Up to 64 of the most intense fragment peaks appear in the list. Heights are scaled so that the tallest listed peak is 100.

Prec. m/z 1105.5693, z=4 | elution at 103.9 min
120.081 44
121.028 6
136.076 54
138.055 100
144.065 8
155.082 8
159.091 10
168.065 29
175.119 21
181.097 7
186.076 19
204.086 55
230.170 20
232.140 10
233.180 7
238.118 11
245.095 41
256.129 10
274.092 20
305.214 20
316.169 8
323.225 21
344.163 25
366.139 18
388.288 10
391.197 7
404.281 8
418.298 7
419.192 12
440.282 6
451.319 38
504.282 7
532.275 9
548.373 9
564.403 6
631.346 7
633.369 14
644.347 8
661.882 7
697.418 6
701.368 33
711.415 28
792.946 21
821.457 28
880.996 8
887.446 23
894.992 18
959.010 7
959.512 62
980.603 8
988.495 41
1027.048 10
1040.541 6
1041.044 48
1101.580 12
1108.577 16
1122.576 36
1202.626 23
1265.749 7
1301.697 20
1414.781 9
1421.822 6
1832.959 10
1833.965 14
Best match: [TMTpro]-QK[TMTpro]DLGDGVYGFEYYPM[Oxidation]VPGTYIVTITWGGQNIGR [confident, 99%]
Modifications: a TMTpro tag on the N-terminus, a TMTpro tag on K2 and oxidation on M16
Elemental formula: C191[13C]14H306N44[15N]4O58S
Error: -1.4 ppm
Backbone bonds with an ion: 21 of 33
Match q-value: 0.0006
Protein's organism: Homo sapiens
Measured neutral mass: 4418.248 Da
Order not shown by the fragments: Q1-D3, L4-D6, P15-V17, P18-Y21, G29-I32
Marked peaks:
| m/z | ion |
|---|---|
| 175.119 | y1 |
| 232.140 | y2 |
| 644.347 | y6 |
| 701.368 | y7 |
| 887.446 | y8 |
| 988.495 | y9 |
| 1101.580 | y10 |
| 1202.626 | y11 |
| 1301.697 | y12 |
| 1414.781 | y13 |
| 1832.959 | y17 |
| 980.603 | b3 |
| 633.369 | b6 2+ |
| 661.882 | b7 2+ |
| 1421.822 | b8 |
| 711.415 | b8 2+ |
| 792.946 | b9 2+ |
| 821.457 | b10 2+ |
| 894.992 | b11 2+ |
| 959.512 | b12 2+ |
| 1041.044 | b13 2+ |
| 1122.576 | b14 2+ |
| 155.082 | int(PG) |
| 238.118 | int(PGT-H2O) |
| 245.095 | int(PM[Oxidation]) |
| 256.129 | int(PGT) |
| 344.163 | int(PM[Oxidation]V) |
| 419.192 | int(PGTY) |
| 532.275 | int(PGTYI) |
| 631.346 | int(PGTYIV) |
| 120.081 | imm. F |
| 136.076 | imm. Y |
| 159.091 | imm. W |
| 305.214 | cleaved tag |
| 1833.965 | y17 13C |

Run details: Derived from Homo sapiens. Digestion protease: trypsin. Recorded with HCD fragmentation (instrument: Orbitrap Exploris 480).